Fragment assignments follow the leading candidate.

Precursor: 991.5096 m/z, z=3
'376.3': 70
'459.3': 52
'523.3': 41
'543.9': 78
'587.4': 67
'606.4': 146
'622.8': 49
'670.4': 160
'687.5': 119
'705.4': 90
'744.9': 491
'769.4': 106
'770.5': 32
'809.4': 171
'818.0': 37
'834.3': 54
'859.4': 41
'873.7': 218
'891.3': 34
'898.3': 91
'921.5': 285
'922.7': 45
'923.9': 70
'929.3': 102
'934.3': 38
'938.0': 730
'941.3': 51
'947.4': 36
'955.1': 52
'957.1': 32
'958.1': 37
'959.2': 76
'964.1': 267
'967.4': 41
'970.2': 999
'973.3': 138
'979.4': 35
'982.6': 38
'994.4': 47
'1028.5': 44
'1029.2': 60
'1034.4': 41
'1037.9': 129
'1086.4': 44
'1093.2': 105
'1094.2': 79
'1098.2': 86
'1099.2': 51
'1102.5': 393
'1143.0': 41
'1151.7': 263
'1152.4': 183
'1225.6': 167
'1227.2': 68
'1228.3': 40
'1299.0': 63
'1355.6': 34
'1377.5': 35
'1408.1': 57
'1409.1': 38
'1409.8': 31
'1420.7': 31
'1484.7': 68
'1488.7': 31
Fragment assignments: 938.0 [b12 2+]; 744.9 [b9 2+]; 1102.5 [b15 2+]; 873.7 [b11 2+]; 1152.4 [b16 2+]; 809.4 [b10 2+]; 1225.6 [b17 2+]; 670.4 [y3]; 1037.9 [b14 2+]; 687.5 [b8 2+ or a2]; 769.4 [y4]; 898.3 [y5]; 1098.2 [y7]; 543.9 [b5 2+]; 1484.7 [y10]; 587.4 [b1]; 1299.0 [b18 2+]; 1099.2 [y7 isotope]; 622.8 [b7 2+]; 994.4 [b13 2+]; 1086.4 [b5]; 523.3 [y2]; 967.4 [y6-H2O]; 770.5 [y4 isotope]; 1488.7 [b9]
Likeliest peptide: [+229.1629]-K[+229.1629]QQNESAEDEQELSEVFM[+15.9949]K[+229.1629]
Probability: 0.99
Mods: a TMT 6/10/11-plex tag on the N-terminus, a TMT 6/10/11-plex tag on K1, oxidation on M18 and a TMT 6/10/11-plex tag on K19
Chemical formula: C118[13C]12H209N28[15N]3O45S
Backbone bonds with an ion: 13 of 18
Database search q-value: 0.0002
Protein: DNA-directed RNA polymerase II subunit RPB4 (POLR2D, O15514)
Location: 45-63

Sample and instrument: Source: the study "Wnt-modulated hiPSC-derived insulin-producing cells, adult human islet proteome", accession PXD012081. This sample is of Homo sapiens origin. Proteolysis: trypsin. The spectra come from Orbitrap Fusion, and fragmentation was by CID. Fragment tolerance: 0.5 m/z.